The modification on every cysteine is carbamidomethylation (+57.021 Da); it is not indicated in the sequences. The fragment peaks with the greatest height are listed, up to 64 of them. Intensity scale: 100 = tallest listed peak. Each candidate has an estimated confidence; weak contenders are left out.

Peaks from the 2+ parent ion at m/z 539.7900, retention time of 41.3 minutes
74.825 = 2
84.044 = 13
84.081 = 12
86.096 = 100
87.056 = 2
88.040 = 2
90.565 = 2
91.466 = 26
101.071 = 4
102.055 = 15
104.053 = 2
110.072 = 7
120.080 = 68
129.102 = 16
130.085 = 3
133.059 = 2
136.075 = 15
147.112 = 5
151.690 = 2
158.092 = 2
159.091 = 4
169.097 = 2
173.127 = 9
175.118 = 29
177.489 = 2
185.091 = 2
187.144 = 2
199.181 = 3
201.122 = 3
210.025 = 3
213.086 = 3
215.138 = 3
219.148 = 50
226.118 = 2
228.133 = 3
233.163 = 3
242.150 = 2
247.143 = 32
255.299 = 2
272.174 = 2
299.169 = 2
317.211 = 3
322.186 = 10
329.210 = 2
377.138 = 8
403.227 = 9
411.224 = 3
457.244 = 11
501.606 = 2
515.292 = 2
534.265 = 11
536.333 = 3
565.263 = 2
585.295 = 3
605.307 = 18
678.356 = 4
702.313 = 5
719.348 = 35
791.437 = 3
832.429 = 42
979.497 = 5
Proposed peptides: {"VFLNAMLDR": 0.99}
Bond coverage: 7 of 8
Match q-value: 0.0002
Source protein: Cadherin-15 (CDH15, P55291)
Protein positions: 104-112
Taxon: Homo sapiens
Neutral mass: 1077.565 Da
Stretches of unproven order: L7-D8
Ion assignments:
| m/z | ion |
|---|---|
| 86.096 | L/I immonium |
| 87.056 | N immonium |
| 88.040 | D immonium |
| 104.053 | M immonium |
| 120.080 | F immonium |
| 158.092 | y1-NH3+ |
| 175.118 | y1+ |
| 219.148 | a2+ |
| 228.133 | int. LN |
| 247.143 | b2+ |
| 299.169 | int. LNA |
| 403.227 | y3+ |
| 457.244 | b4-NH3+ |
| 534.265 | y4+ |
| 605.307 | y5+ |
| 702.313 | y6-NH3+ |
| 719.348 | y6+ |
| 832.429 | y7+ |
| 979.497 | y8+ |

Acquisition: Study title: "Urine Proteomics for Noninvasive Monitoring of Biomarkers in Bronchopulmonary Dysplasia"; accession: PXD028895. Sample from Homo sapiens. Recorded for this sample: material: urine; time: within 72 hours of birth; extract: MStern Blotting tryptic digest. Proteins were subjected to digestion with trypsin. Spectra from Q Exactive, fragmentation method HCD.